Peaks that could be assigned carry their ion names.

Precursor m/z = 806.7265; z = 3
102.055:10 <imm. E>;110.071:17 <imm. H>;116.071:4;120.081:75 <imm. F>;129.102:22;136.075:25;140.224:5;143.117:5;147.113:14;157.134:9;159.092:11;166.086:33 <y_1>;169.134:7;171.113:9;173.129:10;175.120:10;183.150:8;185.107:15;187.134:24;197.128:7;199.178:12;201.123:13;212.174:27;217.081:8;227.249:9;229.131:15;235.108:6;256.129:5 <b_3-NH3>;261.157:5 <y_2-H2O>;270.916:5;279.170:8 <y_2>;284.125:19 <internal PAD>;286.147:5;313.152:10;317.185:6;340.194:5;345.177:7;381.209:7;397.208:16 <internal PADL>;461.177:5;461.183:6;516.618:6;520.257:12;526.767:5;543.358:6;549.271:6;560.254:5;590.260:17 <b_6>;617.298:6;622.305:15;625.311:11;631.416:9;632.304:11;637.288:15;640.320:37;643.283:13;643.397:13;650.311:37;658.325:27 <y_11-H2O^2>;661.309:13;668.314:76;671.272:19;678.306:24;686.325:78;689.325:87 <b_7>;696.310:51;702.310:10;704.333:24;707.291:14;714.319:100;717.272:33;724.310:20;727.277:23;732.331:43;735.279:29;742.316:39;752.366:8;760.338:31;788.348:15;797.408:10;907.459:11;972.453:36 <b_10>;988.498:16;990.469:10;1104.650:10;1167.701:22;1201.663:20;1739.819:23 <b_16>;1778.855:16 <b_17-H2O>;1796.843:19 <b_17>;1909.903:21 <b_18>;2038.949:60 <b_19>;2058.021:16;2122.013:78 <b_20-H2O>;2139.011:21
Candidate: KGSMADVPADLM[Oxidation]EQIHGLETLF
Match confidence: 0.90
Molecular formula: C105H168N26O35S2 | Explained intensity: 30% | Specificity: one end was not made by the enzyme | Order not shown by the fragments: K1-D6, P8-D10, L11-H16

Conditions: Digestion enzyme: trypsin.